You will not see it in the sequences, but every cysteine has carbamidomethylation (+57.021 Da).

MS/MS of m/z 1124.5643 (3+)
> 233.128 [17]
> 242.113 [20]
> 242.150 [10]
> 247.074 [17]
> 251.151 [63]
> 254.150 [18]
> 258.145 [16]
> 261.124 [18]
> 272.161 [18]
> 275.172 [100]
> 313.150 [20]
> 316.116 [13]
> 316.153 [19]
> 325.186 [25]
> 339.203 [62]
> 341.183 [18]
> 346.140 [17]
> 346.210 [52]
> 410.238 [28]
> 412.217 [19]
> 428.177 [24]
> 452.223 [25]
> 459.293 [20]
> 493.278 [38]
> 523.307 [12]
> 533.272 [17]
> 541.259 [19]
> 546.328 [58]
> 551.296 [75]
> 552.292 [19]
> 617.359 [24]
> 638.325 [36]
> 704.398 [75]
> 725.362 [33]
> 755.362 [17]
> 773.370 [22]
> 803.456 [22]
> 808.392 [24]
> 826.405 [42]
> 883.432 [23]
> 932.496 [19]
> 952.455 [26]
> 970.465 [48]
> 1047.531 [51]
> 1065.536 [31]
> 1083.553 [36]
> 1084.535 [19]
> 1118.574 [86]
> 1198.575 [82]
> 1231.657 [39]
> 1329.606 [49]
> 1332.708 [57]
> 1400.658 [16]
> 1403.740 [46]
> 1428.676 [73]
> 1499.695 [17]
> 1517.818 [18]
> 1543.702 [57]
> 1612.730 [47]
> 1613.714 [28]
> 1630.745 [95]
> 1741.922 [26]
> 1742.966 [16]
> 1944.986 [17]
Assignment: HLSNVSSTGSIDMVDSPQLATLADEVSASLAKQ
Chance of being right: 99%
Other possibilities: -
Theoretical neutral mass: 3370.6562 Da | Precursor error: +4.4 ppm | Explained intensity: 83% | Bonds covered: 27 of 32 | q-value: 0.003 | Observed mass: 3370.671 Da | Stretches of unproven order: H1-L2, S3-N4, P17-L19, K32-Q33
Matched peaks: internal QL 242.15; internal DM 247.07; b2 251.15; internal ASL-H2O 254.15; y2-NH3 258.15; internal ASL 272.16; y2 275.17; internal SPQ 313.15; internal ADE 316.12; internal SID 316.15; internal PQL 339.20; y3 346.21; internal PQLA 410.24; internal DSPQ 428.18; b4 452.22; y4 459.29; b5-H2O 533.27; y5 546.33; b5 551.30; y6 617.36; b6 638.33; y7 704.40; b7 725.36; y8 803.46; b8-H2O 808.39; b8 826.41; b9 883.43; y9 932.50; b10-H2O 952.46; b10 970.47; y10 1047.53; b11-H2O 1065.54; b11 1083.55; y11 1118.57; b12 1198.58; y12 1231.66; b13 1329.61; y13 1332.71; y14 1403.74; b14 1428.68; b15 1543.70; b16-H2O 1612.73; b16-NH3 1613.71; b16 1630.75; y17 1741.92

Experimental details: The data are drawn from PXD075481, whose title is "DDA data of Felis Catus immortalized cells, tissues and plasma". The biological source of the sample is Felis catus. Experimental condition: material: brain tissue; health: healthy. enzyme=trypsin. Fragmentation was carried out by HCD, with Q Exactive HF as the instrument.